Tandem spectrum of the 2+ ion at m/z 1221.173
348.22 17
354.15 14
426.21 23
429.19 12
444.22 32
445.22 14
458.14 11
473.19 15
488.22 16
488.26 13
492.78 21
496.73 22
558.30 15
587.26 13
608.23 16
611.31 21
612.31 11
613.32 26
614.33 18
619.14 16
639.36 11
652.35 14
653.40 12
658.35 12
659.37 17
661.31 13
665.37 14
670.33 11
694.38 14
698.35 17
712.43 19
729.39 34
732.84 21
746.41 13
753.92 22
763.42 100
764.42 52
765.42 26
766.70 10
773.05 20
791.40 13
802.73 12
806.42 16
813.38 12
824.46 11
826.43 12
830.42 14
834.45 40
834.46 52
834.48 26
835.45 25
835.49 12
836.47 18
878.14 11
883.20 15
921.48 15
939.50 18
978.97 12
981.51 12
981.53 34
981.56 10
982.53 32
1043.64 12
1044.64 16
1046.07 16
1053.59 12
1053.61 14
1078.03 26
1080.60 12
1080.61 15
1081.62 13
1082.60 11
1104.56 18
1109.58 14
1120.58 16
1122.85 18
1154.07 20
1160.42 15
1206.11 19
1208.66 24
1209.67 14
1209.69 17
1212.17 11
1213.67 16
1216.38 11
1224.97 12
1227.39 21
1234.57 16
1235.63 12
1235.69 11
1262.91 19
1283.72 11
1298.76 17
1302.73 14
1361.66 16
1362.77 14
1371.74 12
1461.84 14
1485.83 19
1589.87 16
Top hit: TTLQITADLLYQVFAPYGVVTK
Certainty: 90%
Close rivals: none found
PTMs: none; Calculated monoisotopic mass: 2440.3254 Da; Share of listed intensity explained: 31%; Cleavages seen: 9 of 21; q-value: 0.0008; Protein match: Polypyrimidine tract-binding protein 1/2 (PTBP-F, A0AA51YEB0); Observed mass: 2440.331 Da; Order taken from the database: T1-Q4, I5-T6, D8-L10, P16-K22
Peaks accounted for: 763.42 y7, 834.46 y8, 981.53 y9, 1080.61 y10, 1208.66 y11, 1371.74 y12, 444.22 b4, 658.35 b6, 729.39 b7, 1361.66 b12, 746.41 y7-NH3, 426.21 b4-H2O, 712.43 b7-NH3, 826.43 b8-H2O, 939.50 b9-H2O, 1053.61 b10-NH3, 1589.87 b14-H2O, 1212.17 prec-H2O++, 764.42 y7 iso1, 1081.62 y10 iso1, 1209.67 y11 iso1, 1362.77 b12 iso1

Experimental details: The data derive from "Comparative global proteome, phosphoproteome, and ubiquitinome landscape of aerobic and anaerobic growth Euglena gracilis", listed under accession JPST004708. The specimen is from Euglena gracilis. Guanidine lysis, reduction/alkylation, methanol/chloroform precipitation, Trypsin/Lys-C digestion; K-epsilon-GG peptide immunoaffinity enrichment; nanoElute 2 LC with timsTOF HT, 60 min DDA, FragPipe search. Conditions of this sample: strain: NIES-48; material: cells; treatment: aerobic; medium: nitrogen-free modified Cramer-Myers medium pH 3.5; extract: K-epsilon-GG ubiquitin remnant peptide enrichment; method: timsTOF HT, 60 min gradient, DDA. The proteins were cleaved with trypsin. MS2 resolution: low (0.5 m/z tolerance).